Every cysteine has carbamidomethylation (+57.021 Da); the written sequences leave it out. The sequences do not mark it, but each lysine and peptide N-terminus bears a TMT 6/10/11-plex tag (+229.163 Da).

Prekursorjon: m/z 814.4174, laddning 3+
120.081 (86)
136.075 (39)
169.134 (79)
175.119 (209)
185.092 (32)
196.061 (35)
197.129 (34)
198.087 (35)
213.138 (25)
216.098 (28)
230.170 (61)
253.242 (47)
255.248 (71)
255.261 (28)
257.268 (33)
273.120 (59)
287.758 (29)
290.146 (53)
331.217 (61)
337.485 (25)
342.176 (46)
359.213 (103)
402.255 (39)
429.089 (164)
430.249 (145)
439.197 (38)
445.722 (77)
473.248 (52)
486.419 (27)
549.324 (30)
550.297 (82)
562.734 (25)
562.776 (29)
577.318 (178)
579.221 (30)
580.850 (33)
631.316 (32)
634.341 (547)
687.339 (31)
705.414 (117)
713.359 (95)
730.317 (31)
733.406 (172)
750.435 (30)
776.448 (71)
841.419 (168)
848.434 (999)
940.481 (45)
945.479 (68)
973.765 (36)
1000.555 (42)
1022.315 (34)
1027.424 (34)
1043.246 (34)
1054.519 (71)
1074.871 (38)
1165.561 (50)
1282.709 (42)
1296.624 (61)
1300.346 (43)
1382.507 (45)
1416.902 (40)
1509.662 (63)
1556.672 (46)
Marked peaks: 848.434 is b6, 634.341 is b4, 175.119 is y1, 577.318 is b3, 733.406 is b5, 841.419 is y6, 430.249 is b2, 705.414 is a5, 359.213 is b1, 713.359 is y5, 120.081 is imm. F, 550.297 is y4, 169.134 is int(PV-CO), 1054.519 is y8, 945.479 is b7, 1296.624 is y10, 230.170 is intact tag, 331.217 is a1, 273.120 is y2-NH3, 290.146 is y2, 1165.561 is y9-NH3, 342.176 is int(QNV), 940.481 is y7, 402.255 is a2, 136.075 is imm. Y, 439.197 is int(QYF), 198.087 is int(TN-H2O), 197.129 is int(PV), 549.324 is a3, 216.098 is int(TN)
Match: EAFGVDPVTNQNVQYFLDR
Estimated confidence: very strong, 99%
Competing matches: none
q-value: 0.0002 | Protein match: Protein-serine/threonine kinase (A0A3Q2E9Q5) | Protein positions: 139-157 | Precursor neutral mass: 2440.230 Da

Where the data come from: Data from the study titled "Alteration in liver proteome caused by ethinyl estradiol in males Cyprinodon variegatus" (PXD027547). The material is from Cyprinodon variegatus. The study asks how the synthetic estrogen ethinyl estradiol changes the liver proteome of adult male sheepshead minnow. Fish were exposed to 100 ng/L ethinyl estradiol or a DMSO solvent control for 7 days. Five pools per treatment, each of three fish, were labelled in one TMT10-plex set and split into 8 fractions. Experimental condition: run type: fraction series; material: liver; sex: male; TMT mix: 5 ethinyl estradiol 100 ng/L pools and 5 solvent control (DMSO) pools; time: 7 days exposure. Cleaved with trypsin. Recorded on LTQ Orbitrap Elite.